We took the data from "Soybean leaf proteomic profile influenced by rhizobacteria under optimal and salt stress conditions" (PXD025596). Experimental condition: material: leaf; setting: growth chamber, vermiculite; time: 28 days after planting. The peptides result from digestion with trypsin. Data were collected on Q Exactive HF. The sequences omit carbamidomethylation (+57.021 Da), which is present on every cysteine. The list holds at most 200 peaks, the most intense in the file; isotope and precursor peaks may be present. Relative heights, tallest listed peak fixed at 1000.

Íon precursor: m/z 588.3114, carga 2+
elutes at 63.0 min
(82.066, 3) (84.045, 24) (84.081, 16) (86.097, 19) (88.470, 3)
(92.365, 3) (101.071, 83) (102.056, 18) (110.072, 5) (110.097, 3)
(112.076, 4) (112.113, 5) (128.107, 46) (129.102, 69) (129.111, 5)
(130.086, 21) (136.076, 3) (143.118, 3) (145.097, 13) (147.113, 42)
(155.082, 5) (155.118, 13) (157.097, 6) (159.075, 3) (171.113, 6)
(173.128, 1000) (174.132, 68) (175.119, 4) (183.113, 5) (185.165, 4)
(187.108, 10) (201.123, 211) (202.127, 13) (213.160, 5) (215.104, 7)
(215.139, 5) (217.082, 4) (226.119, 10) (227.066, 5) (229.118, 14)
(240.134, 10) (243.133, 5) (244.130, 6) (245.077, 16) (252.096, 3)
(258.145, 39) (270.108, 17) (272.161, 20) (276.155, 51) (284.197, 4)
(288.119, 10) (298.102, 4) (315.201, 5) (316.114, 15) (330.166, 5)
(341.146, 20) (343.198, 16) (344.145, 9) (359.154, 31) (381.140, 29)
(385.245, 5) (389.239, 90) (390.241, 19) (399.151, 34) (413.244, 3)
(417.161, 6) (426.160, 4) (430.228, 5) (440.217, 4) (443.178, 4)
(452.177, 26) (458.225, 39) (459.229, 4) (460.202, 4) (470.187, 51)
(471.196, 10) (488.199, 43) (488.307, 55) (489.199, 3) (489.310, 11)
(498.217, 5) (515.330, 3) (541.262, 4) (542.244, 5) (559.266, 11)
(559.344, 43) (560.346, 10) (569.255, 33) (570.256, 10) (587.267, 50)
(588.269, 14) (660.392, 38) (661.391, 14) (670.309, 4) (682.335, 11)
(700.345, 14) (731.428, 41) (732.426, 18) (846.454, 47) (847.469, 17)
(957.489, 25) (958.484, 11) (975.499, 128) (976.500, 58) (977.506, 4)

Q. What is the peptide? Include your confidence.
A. TVEDATAVIEK, probability 0.99

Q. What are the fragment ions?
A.
- y1, 147.113
- y2, 276.155
- y3, 389.239
- y4, 488.307
- y5, 559.344
- y6, 660.392
- y7, 731.428
- y8, 846.454
- y9, 975.499
- b2, 201.123
- b3, 330.166
- y1-H2O, 129.102
- y1-NH3, 130.086
- y2-H2O, 258.145
- y9-H2O, 957.489
- b2-H2O, 183.113
- b5-H2O, 498.217
- b7-H2O, 670.309
- a2, 173.128
- internal AV-CO, 143.118
- internal AV, 171.113
- internal VI-CO, 185.165
- internal VI, 213.160
- internal IE-CO, 215.139
- internal ED-CO, 217.082
- internal ATA-H2O, 226.119
- internal ED-H2O, 227.066
- internal VE, 229.118
- internal IE, 243.133
- internal ATA, 244.130
- internal ED, 245.077
- internal DAT-H2O, 270.108
- internal TAV, 272.161
- internal AVI, 284.197
- internal DAT, 288.119
- internal EDA-H2O, 298.102
- internal EDA, 316.114
- internal ATAV, 343.198
- internal VED, 344.145
- internal DATA, 359.154
- internal TAVI, 385.245
- internal EDAT, 417.161
- imm E-H2O, 84.045
- imm K-NH3, 84.081
- imm L/I, 86.097
- imm E, 102.056
- a2 iso1, 174.132
- b2 iso1, 202.127
- y3 iso1, 390.241
- y4 iso1, 489.310
- y5 iso1, 560.346
- y6 iso1, 661.391
- y7 iso1, 732.426
- y9-H2O iso1, 958.484
- y9 iso1, 976.500
- y9 iso2, 977.506

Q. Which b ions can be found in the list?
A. b2 and b3.

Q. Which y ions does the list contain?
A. y1, y2, y3, y4, y5, y6, y7, y8 and y9.